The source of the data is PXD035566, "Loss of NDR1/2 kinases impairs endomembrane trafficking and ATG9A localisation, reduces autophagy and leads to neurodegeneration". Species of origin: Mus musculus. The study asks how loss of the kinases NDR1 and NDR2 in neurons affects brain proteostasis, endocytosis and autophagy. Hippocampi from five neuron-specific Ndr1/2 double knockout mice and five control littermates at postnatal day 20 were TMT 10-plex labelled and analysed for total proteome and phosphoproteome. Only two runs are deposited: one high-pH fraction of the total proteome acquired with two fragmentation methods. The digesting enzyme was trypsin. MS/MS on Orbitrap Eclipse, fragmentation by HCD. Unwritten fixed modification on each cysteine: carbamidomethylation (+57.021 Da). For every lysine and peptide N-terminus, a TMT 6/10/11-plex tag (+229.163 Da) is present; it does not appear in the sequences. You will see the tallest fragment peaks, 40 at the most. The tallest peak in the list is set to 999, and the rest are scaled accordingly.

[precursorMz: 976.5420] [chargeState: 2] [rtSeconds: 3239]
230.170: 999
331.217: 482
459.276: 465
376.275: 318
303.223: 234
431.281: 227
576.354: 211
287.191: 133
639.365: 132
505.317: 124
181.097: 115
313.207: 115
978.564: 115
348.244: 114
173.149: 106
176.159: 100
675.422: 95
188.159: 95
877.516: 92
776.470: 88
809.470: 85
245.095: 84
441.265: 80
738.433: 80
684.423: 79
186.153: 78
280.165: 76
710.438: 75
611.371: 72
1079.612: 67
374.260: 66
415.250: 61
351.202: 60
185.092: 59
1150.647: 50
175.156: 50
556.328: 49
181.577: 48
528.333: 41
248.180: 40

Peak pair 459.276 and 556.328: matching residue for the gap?
Gap 97.052: proline (P), residue mass 97.053.

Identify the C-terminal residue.
Lysine, symbol K.

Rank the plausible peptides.
TQPM(ox)VATTTTVAEK - confident, 99%

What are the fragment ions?
y1	376.275
y2	505.317
y3	576.354
y4	675.422
y5	776.470
y6	877.516
y7	978.564
y8	1079.612
y9	1150.647
b1	331.217
b2	459.276
b3	556.328
b2-H2O	441.265
b4-CH4SO	639.365
b5-CH4SO	738.433
b6-CH4SO	809.470
a1	303.223
a2	431.281
a3	528.333
PM(ox) internal	245.095
whole tag	230.170

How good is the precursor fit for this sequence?
Theoretical m/z 976.5424; mass error -0.4 ppm.

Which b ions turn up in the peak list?
b1, b2 and b3.

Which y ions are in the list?
y1, y2, y3, y4, y5, y6, y7, y8 and y9.

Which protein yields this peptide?
Methyl-CpG-binding protein 2 (Mecp2, Q9Z2D6), residues 434 to 447.